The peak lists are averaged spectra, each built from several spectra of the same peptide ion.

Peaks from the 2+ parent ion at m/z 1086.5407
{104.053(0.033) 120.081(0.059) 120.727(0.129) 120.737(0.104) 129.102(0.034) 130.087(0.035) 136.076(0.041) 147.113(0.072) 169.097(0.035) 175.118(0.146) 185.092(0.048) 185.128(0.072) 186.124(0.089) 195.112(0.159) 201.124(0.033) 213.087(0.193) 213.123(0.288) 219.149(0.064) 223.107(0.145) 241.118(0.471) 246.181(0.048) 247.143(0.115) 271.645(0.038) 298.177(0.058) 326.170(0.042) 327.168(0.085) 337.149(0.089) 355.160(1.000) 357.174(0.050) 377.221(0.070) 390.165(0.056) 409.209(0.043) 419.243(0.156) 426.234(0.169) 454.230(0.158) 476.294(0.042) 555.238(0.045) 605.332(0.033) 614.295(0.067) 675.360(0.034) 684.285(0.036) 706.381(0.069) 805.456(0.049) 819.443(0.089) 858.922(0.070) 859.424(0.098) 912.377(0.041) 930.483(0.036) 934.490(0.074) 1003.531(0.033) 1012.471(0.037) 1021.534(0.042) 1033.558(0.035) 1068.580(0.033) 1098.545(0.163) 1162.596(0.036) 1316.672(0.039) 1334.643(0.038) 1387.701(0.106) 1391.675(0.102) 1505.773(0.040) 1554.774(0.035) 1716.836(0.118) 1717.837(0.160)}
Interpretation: EVN[Methyl]VPDIGGDEVEVTEVMVK 0.99
Mods: methylation on N3 | Formula: C93H154N22O35S | Calculated monoisotopic mass: 2171.0668 Da | Cleavages seen: 14 of 19 | Taxon: Escherichia coli | Order not shown by the fragments: E1-N3, P5-I7, G9-D10
Peak labels:
Imm-M: 104.053
y1-18: 129.102
y1-17: 130.087
y1: 147.113
a2: 201.124
y2: 246.181
b3: 357.174
y3: 377.221
y4: 476.294
y5: 605.332
y6: 706.381
y7: 805.456
y16^2+: 858.922
y16^2+ isotope: 859.424
y8: 934.490
y9: 1033.558
y10: 1162.596
y12: 1334.643
y13: 1391.675
y16: 1716.836
y16 isotope: 1717.837

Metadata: Sample: Escherichia coli. Fragmentation used: HCD.